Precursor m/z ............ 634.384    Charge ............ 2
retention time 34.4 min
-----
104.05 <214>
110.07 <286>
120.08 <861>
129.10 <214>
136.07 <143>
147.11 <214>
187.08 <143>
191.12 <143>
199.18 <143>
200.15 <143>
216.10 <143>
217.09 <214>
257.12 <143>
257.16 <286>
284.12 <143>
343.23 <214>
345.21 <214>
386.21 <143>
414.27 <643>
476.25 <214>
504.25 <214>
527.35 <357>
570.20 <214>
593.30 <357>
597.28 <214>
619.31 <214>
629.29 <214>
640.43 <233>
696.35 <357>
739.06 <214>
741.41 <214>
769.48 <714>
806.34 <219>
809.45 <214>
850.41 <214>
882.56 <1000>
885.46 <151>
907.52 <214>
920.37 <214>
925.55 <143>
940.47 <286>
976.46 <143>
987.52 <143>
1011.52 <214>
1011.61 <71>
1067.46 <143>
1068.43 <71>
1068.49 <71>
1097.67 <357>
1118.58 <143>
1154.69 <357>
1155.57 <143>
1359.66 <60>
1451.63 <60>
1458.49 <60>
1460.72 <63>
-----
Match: LGSQLEILAPVK
Estimated confidence: 0.99
Molecular formula: C58H102N14O17 | Explained intensity: 37% | Protein match: 60S ribosomal protein like (CEY00_Acc29893, A0A2R6PE52) | Organism: Actinidia chinensis | Neutral mass: 1266.753 Da | Residues the ladder does not order: S3-Q4, P10-V11
Peak identities: y1-H2O = 129.10; y1 = 147.11; y3 = 343.23; y4 = 414.27; y5 = 527.35; y6 = 640.43; b7 = 741.41; y7 = 769.48; y8 = 882.56; b9-H2O = 907.52; b9 = 925.55; y10 = 1097.67; y11 = 1154.69

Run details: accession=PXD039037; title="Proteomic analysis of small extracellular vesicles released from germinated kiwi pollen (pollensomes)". Origin (species): Actinidia chinensis. Sample conditions: material: extracellular vesicles from pollen; treatment: germinated pollen; medium: germination medium (10% sucrose, boric acid, calcium nitrate). Proteins were subjected to digestion with trypsin. Acquisition instrument: TripleTOF 6600.